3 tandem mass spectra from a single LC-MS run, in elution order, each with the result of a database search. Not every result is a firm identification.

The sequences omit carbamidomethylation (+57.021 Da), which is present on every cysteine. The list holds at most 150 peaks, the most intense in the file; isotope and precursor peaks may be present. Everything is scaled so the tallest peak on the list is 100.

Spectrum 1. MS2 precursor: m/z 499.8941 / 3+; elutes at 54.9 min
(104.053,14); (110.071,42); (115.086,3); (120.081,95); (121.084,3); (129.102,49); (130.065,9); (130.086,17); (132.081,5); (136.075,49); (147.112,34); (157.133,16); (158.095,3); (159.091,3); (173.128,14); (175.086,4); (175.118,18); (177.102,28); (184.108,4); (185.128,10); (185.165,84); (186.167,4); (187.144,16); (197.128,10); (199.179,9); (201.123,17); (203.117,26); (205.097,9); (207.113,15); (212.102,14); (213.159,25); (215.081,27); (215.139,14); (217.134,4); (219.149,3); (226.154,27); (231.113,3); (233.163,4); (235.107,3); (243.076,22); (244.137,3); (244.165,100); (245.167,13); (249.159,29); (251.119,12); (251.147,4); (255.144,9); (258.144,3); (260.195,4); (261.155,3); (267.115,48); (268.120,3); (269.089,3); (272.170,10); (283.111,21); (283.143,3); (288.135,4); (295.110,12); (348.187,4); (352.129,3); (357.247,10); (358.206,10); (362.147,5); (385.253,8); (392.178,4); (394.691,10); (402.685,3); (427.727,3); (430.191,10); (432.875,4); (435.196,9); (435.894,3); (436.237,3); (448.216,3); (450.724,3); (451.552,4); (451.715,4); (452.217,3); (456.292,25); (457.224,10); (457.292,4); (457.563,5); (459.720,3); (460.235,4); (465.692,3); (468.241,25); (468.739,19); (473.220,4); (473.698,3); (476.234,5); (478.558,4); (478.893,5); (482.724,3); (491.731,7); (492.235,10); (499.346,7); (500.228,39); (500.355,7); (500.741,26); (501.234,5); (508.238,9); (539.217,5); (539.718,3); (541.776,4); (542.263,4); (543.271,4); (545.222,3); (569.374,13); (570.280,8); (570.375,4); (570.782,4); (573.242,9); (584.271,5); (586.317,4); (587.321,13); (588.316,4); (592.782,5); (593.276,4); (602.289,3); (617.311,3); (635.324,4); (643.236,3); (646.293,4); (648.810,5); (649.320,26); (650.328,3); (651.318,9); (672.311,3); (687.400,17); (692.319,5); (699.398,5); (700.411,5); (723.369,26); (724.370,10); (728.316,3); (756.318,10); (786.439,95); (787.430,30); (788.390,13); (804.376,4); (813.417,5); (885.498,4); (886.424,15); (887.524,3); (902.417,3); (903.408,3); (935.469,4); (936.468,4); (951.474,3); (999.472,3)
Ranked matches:
* M(ox)FGFPNHMM(diox)LPK (45%)
* M(ox)FGFPNHM(diox)MLPK (40%)
Too few site-determining ions to place the modification firmly.
Annotated peaks, assuming the first: {"147.112": "y(1) +K", "244.165": "y(2) +P", "357.247": "y(3) +L", "651.318": "y(5) +MM(diox)", "788.390": "y(6) +H", "394.691": "y(6)^2", "902.417": "y(7) +N", "451.715": "y(7)^2", "999.472": "y(8) +P", "602.289": "y(10)^2 +GF", "295.110": "b(2) +M(ox)F", "352.129": "b(3) +G", "129.102": "y(1)-H2O", "130.086": "y(1)-NH3", "226.154": "y(2)-H2O", "491.731": "y(8)-NH3^2", "231.113": "b(2)-CH4SO", "288.135": "b(3)-CH4SO", "646.293": "b(6)-CH4SO", "267.115": "a(2)", "478.558": "prec-CH4SO^3", "545.222": "internal HMM(diox)L", "756.318": "internal PNHMM(diox)L", "104.053": "imm. M", "110.071": "imm. H", "120.081": "imm. F", "121.084": "imm. F iso1", "245.167": "y(2) iso1", "268.120": "a(2) iso1", "452.217": "y(7)^2 iso1", "478.893": "prec-CH4SO^3 iso1"}

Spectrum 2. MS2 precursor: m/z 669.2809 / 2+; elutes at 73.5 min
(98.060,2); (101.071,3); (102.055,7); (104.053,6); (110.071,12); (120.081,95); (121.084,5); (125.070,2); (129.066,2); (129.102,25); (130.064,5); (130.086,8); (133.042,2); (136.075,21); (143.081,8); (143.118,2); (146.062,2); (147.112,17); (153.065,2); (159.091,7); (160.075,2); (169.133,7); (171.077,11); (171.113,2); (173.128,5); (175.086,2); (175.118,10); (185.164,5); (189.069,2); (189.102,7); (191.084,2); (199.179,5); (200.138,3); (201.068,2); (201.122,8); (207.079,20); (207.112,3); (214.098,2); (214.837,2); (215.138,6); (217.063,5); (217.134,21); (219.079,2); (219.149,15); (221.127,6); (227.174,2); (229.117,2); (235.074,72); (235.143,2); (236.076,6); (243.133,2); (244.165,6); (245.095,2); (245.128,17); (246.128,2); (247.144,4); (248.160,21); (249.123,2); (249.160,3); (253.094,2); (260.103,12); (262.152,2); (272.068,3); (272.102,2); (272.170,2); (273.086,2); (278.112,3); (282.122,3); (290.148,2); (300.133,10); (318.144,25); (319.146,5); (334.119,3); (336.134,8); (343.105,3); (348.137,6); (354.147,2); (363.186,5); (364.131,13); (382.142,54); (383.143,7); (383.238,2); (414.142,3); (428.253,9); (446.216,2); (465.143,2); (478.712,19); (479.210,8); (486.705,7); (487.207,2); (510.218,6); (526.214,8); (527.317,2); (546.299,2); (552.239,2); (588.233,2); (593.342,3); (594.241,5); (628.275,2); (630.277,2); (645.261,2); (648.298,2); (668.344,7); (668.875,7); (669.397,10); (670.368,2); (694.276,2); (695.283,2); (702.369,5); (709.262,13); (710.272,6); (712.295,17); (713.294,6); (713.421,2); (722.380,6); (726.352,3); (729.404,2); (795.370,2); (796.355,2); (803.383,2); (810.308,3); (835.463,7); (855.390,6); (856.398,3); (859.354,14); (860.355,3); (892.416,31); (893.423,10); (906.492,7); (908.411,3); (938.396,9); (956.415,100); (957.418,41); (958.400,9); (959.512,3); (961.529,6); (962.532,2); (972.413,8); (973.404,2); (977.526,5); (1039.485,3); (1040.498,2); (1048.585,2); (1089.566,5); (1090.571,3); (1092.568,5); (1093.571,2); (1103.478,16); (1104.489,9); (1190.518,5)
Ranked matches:
* M(ox)SFPFWM(diox)DTK (85%)
Calculated mass: 1336.5468 Da; Precursor error: +0.3 ppm; Share of listed intensity explained: 60%; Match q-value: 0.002; Protein match: Uncharacterized protein (A0A7M7IX93); Taxon: Nasonia vitripennis
Annotated peaks: {"147.112": "y(1) +K", "248.160": "y(2) +T", "363.186": "y(3) +D", "526.214": "y(4) +M(diox)", "712.295": "y(5) +W", "859.354": "y(6) +F", "956.415": "y(7) +P", "478.712": "y(7)^2", "1103.478": "y(8) +F", "552.239": "y(8)^2", "1190.518": "y(9) +S", "235.074": "b(2) +M(ox)S", "382.142": "b(3) +F", "129.102": "y(1)-H2O", "130.086": "y(1)-NH3", "348.137": "y(5)-NH3^2", "938.396": "y(7)-H2O", "171.077": "b(2)-CH4SO", "217.063": "b(2)-H2O", "318.144": "b(3)-CH4SO", "364.131": "b(3)-H2O", "207.079": "a(2)", "354.147": "a(3)", "217.134": "internal FP-CO", "245.128": "internal FP", "465.143": "internal WM(diox)D", "709.262": "internal PFWM(diox)D", "810.308": "internal PFWM(diox)DT", "104.053": "imm. M", "120.081": "imm. F", "159.091": "imm. W", "121.084": "imm. F iso1", "236.076": "b(2) iso1", "319.146": "b(3)-CH4SO iso1", "383.143": "b(3) iso1", "479.210": "y(7)^2 iso1", "713.294": "y(5) iso1", "860.355": "y(6) iso1", "957.418": "y(7) iso1", "1104.489": "y(8) iso1"}

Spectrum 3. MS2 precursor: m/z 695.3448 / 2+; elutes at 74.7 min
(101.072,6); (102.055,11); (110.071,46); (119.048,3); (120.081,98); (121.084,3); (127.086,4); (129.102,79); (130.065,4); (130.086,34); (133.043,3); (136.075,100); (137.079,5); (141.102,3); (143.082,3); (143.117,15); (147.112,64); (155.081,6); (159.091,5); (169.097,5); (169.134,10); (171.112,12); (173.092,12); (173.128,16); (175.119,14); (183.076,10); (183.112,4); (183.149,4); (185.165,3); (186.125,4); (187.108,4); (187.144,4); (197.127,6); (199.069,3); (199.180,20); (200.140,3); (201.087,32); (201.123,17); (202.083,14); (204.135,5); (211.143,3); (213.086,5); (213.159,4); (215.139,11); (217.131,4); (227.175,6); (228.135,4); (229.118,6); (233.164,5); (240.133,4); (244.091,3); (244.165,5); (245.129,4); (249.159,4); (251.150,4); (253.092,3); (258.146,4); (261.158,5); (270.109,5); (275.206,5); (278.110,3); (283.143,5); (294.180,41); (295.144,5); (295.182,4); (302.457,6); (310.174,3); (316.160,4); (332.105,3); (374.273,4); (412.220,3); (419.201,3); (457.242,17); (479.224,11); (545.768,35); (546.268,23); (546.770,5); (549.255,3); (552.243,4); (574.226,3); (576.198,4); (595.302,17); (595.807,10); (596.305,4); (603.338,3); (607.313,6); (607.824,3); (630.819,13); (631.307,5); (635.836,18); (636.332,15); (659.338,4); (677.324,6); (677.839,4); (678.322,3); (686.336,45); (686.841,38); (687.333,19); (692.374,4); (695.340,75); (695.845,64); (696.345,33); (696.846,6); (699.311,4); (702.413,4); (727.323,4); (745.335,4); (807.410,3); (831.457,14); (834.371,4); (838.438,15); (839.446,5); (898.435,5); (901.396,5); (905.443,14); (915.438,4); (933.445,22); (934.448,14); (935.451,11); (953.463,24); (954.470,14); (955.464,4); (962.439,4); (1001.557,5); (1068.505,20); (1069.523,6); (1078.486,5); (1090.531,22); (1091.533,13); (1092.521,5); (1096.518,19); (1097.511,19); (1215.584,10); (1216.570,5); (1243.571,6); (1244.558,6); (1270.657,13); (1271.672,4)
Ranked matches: no peptide assigned

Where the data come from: This one is from Nasonia vitripennis. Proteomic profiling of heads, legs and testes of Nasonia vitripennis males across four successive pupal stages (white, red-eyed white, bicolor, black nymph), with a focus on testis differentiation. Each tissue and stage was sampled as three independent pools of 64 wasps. Enzymatic digestion was performed using trypsin. Recorded on Q Exactive HF.